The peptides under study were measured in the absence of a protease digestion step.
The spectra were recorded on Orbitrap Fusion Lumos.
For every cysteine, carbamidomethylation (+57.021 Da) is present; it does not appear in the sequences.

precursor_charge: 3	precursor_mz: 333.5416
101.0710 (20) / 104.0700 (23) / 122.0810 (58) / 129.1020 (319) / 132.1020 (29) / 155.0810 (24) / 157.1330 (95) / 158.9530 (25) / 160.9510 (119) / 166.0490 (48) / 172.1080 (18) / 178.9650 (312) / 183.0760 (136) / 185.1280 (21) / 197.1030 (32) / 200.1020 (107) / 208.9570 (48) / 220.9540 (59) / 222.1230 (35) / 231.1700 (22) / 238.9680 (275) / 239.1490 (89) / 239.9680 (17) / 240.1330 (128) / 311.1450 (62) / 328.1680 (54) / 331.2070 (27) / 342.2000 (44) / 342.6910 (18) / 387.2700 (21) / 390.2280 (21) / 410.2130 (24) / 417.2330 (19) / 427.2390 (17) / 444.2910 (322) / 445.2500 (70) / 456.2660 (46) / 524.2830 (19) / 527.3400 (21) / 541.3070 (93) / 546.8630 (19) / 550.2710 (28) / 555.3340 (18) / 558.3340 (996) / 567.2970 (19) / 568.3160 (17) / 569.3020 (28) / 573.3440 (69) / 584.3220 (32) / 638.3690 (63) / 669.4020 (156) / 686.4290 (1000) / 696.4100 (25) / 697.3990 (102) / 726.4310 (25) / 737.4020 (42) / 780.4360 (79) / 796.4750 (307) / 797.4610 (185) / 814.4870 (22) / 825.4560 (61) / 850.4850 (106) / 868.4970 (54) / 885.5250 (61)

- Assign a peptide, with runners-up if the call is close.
  LAQKNGRVL
How sure: 0.99

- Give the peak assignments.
  imm Q 101.07, y1 132.10, a2 157.13, int(AQ-CO) 172.11, b2 185.13, int(AQ) 200.10, y2 231.17, y3 387.27, int(NGRV) 427.24, y4 444.29, int(KNGR) 456.27, y5-NH3 541.31, y5 558.33, y6-NH3 669.40, y6 686.43, y7-NH3 797.46, y7 814.49, b8-NH3 850.49, y8-NH3 868.50, y8 885.53

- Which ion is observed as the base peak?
  The signal at m/z 686.4290 corresponds to y6, namely the last 6 residues (KNGRVL), charge 1+.

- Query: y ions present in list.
  y1, y2, y3, y4, y5, y6, y7 and y8.

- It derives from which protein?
  Dual specificity protein phosphatase 3 (DUSP3, P51452, Homo sapiens), residues 113 to 121.

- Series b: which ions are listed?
  b2.